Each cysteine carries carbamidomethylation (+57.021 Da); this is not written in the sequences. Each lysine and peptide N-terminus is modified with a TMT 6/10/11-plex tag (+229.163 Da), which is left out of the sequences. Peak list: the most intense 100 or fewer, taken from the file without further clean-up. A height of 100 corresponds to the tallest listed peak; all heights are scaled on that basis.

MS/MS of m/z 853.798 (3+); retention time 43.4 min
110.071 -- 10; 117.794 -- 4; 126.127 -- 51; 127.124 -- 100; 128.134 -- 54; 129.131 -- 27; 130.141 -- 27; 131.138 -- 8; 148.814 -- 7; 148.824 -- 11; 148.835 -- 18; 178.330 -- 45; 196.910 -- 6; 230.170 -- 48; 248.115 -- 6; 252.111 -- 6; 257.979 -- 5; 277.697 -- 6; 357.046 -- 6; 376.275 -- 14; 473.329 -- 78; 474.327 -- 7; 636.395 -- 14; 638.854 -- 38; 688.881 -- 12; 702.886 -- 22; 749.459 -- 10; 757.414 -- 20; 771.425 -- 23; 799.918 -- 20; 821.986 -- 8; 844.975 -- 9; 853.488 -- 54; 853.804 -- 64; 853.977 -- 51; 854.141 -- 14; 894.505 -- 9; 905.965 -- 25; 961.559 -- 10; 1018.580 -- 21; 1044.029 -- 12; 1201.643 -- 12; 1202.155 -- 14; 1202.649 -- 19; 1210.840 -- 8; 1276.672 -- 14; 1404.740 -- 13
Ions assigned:
  110.071 imm H
  126.127 reporter ion
  127.124 reporter ion
  128.134 reporter ion
  129.131 reporter ion
  130.141 reporter ion
  131.138 reporter ion
  230.170 cleaved tag
  376.275 y1
  473.329 y2
  636.395 y3
  638.854 b7(2+)
  702.886 b8(2+)
  771.425 b9(2+)
  799.918 b10(2+)
  853.804 prec(3+)
  854.141 prec(3+)+i
  905.965 b12(2+)
  961.559 y6
  1018.580 y7
  1044.029 b14(2+)
  1404.740 b8
Likeliest peptide: TLKEACDQHGPDLYPK (confidence 99%)
Modified residues: only the fixed ones | Explained intensity: 65% | Bonds covered: 8 of 15 | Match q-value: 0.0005 | Residues the ladder does not order: T1-D7, P11-D12

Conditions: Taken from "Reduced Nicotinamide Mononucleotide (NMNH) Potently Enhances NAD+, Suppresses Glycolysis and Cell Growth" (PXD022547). Sample origin: Homo sapiens. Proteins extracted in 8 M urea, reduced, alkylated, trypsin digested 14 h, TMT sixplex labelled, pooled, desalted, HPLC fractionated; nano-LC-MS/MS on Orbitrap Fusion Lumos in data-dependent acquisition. The sample was digested using trypsin. Mass spectrometer Orbitrap Fusion Lumos, fragmentation HCD.